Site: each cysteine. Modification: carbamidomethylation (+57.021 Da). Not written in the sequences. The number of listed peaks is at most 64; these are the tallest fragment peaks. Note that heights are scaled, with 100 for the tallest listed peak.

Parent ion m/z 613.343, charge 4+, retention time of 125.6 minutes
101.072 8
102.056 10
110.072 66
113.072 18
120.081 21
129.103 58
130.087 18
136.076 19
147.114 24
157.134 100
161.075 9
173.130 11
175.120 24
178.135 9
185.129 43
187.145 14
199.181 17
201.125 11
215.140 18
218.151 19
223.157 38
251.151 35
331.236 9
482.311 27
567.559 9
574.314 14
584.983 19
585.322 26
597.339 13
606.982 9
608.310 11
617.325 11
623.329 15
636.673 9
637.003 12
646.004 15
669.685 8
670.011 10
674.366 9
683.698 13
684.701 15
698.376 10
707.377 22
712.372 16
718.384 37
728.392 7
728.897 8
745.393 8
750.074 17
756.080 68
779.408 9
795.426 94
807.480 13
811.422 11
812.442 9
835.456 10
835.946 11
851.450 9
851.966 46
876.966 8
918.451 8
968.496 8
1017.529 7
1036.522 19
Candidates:
1. ALLTLADGRRDESLKVDEHLAK (99%)
Mods: none; Molecular formula: C105H180N32O35; Calculated monoisotopic mass: 2449.3289 Da; Bonds covered: 10 of 21; Observed mass: 2449.343 Da; Order taken from the database: A1-L2, L5-A6, G8-V16, E18-H19
Assigned peaks:
ion	m/z
imm(E)	102.056
imm(H)	110.072
y1-H2O	129.103
y1-NH3	130.087
y1	147.114
a2	157.134
b2	185.129
int LT-CO	187.145
y2-NH3	201.125
int LT	215.140
y2	218.151
int HL-CO	223.157
int HL	251.151
y3	331.236
y15 3+	584.983
y15 3+ 13C	585.322
y5	597.339
y16 3+	623.329
y18 3+	684.701
b19 3+	707.377
y6	712.372
y19 3+	718.384
y20 3+	756.080

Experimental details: Sample from Homo sapiens. Recorded for this sample: material: cell line; strain: OVCA433. Proteins were subjected to digestion with trypsin. Fragmentation: HCD.